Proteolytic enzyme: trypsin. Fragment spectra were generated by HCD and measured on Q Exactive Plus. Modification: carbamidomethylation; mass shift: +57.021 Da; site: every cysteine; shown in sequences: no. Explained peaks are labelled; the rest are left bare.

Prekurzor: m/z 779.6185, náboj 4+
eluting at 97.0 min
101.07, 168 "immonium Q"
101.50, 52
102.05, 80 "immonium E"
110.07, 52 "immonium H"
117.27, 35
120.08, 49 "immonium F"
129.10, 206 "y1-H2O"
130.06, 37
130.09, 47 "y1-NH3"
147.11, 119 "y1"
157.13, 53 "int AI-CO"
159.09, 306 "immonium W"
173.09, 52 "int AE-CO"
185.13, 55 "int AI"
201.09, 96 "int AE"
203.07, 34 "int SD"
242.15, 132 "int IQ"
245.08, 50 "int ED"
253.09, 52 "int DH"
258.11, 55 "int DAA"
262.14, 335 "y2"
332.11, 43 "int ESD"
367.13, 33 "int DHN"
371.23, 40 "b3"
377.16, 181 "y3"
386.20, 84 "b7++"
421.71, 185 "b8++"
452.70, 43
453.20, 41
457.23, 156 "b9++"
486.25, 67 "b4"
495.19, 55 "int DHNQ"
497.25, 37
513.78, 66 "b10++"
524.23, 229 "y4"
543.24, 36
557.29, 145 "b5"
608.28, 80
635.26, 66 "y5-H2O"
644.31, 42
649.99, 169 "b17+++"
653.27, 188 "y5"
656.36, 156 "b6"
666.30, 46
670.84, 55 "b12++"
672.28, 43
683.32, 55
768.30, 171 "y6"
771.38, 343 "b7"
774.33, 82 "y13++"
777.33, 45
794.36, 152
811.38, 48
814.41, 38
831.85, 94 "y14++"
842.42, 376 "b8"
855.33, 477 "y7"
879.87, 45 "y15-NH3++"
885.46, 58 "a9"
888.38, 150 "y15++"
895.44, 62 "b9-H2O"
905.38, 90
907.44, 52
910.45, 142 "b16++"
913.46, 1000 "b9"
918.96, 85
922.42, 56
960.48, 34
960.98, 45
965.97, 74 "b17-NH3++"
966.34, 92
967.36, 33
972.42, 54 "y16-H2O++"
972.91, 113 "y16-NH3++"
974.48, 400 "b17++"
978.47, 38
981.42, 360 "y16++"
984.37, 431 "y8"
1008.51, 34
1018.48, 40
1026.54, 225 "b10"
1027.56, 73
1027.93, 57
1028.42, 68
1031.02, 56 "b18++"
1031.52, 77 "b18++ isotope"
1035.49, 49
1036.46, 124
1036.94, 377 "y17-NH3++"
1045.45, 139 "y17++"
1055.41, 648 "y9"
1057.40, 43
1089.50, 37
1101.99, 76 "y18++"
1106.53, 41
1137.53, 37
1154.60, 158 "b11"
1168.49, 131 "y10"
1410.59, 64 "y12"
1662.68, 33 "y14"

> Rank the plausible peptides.
KIEDAVDAAIQWLDHNQLAESDEFDDK - near certain, 99%

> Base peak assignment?
The peak at m/z 913.46 comes from b9, that is, the first 9 residues (KIEDAVDAA), charge 1+.

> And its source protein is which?
Uncharacterized protein (AXG93_3506s1130, A0A176VKF2), residues 575 to 601.